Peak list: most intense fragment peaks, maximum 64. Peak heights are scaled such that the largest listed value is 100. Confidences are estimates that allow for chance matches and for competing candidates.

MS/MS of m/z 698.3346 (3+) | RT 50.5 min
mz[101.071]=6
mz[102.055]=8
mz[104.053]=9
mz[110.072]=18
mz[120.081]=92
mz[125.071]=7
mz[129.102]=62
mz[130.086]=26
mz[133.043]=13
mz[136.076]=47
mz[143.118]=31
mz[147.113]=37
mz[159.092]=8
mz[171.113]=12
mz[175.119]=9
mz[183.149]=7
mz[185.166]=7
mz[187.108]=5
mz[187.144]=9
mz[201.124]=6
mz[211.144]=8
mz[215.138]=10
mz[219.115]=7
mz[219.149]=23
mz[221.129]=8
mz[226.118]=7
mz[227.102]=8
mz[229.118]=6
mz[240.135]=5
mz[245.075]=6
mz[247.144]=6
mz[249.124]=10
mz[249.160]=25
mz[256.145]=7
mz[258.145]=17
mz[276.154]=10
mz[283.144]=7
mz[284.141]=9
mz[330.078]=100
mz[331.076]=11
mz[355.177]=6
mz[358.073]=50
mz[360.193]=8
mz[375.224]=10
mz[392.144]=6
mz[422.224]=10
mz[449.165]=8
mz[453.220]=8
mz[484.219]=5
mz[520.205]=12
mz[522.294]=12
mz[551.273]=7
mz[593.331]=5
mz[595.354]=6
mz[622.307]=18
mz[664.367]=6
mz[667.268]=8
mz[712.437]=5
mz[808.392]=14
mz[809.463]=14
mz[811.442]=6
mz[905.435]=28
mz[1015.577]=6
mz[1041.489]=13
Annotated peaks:
102.055,Imm-E
120.081,Imm-F
129.102,y1-H2O
130.086,y1-NH3
133.043,Imm-C(cam)
136.076,Imm-Y
147.113,y1
159.092,y3-H2O++
249.160,a2
355.177,internal PWA
360.193,b3-H2O
422.224,y4
453.220,y8++
484.219,internal PWAE
551.273,y5
622.307,y6
808.392,y7
905.435,y8
Candidate: YLTLTFTC[Carbamidomethyl]STPWAESSTK, 90%
PTMs: carbamidomethylation on C8; Matched intensity: 43%; From protein: Dipeptidase 3 (DPEP3, Q9H4B8); Species: Homo sapiens; Measured neutral mass: 2091.982 Da; Order taken from the database: Y1-T10, S15-T17

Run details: The sample was prepared from Homo sapiens. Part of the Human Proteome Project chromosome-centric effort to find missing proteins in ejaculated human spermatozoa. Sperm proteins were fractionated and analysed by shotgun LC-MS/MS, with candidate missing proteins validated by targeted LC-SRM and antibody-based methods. Experimental condition: material: ejaculated spermatozoa. Cleaved with trypsin. Which fragmentation method? HCD.